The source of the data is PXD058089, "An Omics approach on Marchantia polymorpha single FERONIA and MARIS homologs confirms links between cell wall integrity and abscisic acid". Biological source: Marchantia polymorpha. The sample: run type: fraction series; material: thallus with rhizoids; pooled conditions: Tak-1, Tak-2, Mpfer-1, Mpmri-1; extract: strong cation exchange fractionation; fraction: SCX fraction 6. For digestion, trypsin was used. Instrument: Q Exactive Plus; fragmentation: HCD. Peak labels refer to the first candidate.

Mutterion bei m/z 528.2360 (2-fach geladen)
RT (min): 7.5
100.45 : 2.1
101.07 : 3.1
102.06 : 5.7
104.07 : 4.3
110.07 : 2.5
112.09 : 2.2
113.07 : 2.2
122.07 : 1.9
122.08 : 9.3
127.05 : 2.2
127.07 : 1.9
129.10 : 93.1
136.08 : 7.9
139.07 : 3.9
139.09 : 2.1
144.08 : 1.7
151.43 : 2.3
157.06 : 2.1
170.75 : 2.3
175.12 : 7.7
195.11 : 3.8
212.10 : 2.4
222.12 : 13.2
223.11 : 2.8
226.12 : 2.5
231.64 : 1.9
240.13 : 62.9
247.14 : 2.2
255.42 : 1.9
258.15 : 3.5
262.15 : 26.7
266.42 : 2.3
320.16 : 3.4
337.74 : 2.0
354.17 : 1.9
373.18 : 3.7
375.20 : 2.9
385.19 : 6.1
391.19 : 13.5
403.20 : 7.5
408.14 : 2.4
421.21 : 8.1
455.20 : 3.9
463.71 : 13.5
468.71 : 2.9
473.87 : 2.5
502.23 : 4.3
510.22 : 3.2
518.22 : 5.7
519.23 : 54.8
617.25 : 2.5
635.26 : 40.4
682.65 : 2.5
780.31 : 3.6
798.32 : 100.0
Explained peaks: 175.12 y(1) +R; 262.15 y(2) +S; 391.19 y(3) +E; 635.26 y(5) +DE; 798.32 y(6) +Y; 463.71 y(7)^2+ +K; 258.15 b(2) +EK; 421.21 b(3) +Y; 373.18 y(3)-18; 502.23 y(4)-18; 617.25 y(5)-18; 780.31 y(6)-18; 455.20 y(7)-17^2+; 240.13 b(2)-18; 403.20 b(3)-18; 518.22 b(4)-18; 102.06 a(1); 519.23 parent-18^2+; 408.14 internal YDE; 112.09 R-17 immonium; 136.08 Y immonium
Possible peptides:
1. EKYDEESR	0.99
PTMs: none
Elemental formula: C43H66N12O19
Mass error: +0.7 ppm
Matched intensity: 66%
Bond coverage: 6 of 7
Neutral mass: 1054.457 Da